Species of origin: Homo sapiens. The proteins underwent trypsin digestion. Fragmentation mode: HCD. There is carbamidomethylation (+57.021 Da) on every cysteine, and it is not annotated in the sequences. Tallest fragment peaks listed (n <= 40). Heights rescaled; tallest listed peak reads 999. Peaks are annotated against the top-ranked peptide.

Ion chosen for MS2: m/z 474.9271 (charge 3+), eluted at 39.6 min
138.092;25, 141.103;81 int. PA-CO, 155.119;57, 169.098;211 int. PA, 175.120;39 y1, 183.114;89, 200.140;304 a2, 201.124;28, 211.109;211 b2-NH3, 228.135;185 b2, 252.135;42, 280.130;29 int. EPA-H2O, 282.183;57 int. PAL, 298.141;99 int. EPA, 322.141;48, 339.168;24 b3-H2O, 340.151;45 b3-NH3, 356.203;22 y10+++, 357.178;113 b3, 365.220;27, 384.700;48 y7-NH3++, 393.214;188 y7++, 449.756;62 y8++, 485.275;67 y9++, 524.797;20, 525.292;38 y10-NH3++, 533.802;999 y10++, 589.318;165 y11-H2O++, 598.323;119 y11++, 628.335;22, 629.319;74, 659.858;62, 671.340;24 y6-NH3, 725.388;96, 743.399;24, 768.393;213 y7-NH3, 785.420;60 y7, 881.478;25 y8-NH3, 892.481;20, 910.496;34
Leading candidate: NLEPALPGRWGGR [high, 99%]
Mods: none; Elemental formula: C63H99N21O17; Error: +4.7 ppm; Measured neutral mass: 1421.759 Da; Stretches of unproven order: N1-L2, P7-G12